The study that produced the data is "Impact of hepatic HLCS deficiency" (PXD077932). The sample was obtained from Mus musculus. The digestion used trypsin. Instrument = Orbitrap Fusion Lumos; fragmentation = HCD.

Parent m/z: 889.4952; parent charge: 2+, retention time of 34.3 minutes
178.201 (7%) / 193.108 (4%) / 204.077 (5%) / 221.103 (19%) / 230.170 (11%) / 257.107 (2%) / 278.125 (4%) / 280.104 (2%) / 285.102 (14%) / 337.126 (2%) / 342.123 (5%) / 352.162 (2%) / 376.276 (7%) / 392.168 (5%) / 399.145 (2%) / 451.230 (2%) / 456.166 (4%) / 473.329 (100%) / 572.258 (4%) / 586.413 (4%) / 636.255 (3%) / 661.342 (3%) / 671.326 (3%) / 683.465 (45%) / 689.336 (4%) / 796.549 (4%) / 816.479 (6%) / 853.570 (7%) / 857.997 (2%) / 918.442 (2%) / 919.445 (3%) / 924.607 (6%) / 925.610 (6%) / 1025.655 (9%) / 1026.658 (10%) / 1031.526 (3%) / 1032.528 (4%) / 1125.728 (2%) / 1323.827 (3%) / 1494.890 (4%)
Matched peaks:
y(1) +K[TMT6plex] 376.276
y(2) +P 473.329
y(3) +L 586.413
y(4) +P 683.465
y(5) +L 796.549
y(6) +G 853.570
y(7) +A 924.607
y(8) +T 1025.655
b(2) +M[Oxidation]H 285.102
b(3) +G 342.123
b(4) +G 399.145
b(5) +G 456.166
b(2)-CH4SO 221.103
b(3)-CH4SO 278.125
b(5)-CH4SO 392.168
b(7)-H2O 636.255
b(8)-CH4SO 689.336
b(11)-CH4SO 918.442
b(12)-CH4SO 1031.526
a(2) 257.107
cleaved tag 230.170
y(7) 13C 925.610
y(8) 13C 1026.658
Candidates, best first:
1. M[Oxidation]HGGGPTVTAGLPLPK[TMT6plex] (0.98)
Molecular formula: C76[13C]4H133N20[15N]O22S; Monoisotopic mass: 1776.9759 Da; Precursor error: -0.0 ppm; Intensity explained: 82%; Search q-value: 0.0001; Protein's organism: Mus musculus; Neutral mass: 1776.976 Da; Order not shown by the fragments: M1-H2, P6-V8